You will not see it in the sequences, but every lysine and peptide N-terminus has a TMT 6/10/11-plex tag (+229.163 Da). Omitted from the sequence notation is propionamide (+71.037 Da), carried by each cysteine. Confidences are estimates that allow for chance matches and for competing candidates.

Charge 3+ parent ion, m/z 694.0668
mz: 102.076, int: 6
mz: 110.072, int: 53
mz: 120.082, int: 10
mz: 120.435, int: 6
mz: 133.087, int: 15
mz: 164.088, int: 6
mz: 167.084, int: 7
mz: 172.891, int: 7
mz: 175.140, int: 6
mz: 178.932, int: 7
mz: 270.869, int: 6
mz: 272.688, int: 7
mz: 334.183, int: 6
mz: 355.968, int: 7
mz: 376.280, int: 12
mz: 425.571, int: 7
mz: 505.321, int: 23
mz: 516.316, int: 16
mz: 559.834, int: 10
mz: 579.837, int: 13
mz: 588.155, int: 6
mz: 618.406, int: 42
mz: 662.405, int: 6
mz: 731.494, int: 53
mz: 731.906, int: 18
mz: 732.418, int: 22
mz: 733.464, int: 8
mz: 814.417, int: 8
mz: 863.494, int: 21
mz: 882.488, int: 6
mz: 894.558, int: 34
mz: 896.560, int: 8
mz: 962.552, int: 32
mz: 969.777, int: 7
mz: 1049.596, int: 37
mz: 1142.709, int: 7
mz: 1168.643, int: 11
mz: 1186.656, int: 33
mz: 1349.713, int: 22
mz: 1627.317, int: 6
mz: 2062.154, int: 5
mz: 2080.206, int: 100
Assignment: SSVVGGFVSHYLLEK (0.99)
Elemental formula: C91[13C]8H156N20[15N]2O26
Share of listed intensity explained: 73%
Bond coverage: 8 of 14
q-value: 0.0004
From protein: Unconventional myosin-VI (Myo6, Q64331)
Protein positions: 218-232
Organism: Mus musculus
Precursor neutral mass: 2079.179 Da
Identified fragments:
mz,ion
376.280,y1
505.321,y2
618.406,y3
731.494,y4
894.558,y5
516.316,y6(2+)
559.834,y7(2+)
863.494,b7
962.552,b8
1049.596,b9
1186.656,b10
1349.713,b11
731.906,b12(2+)
1168.643,b10-18
2080.206,p
110.072,immonium H
120.082,immonium F

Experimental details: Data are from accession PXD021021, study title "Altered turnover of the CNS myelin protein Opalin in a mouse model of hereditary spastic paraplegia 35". The sample analysed here came from Mus musculus. Proteins were digested with trypsin. These spectra were measured on LTQ Orbitrap Velos. Peaks come from MaxQuant's processed lists, in which most multiply charged fragments are given as 1+.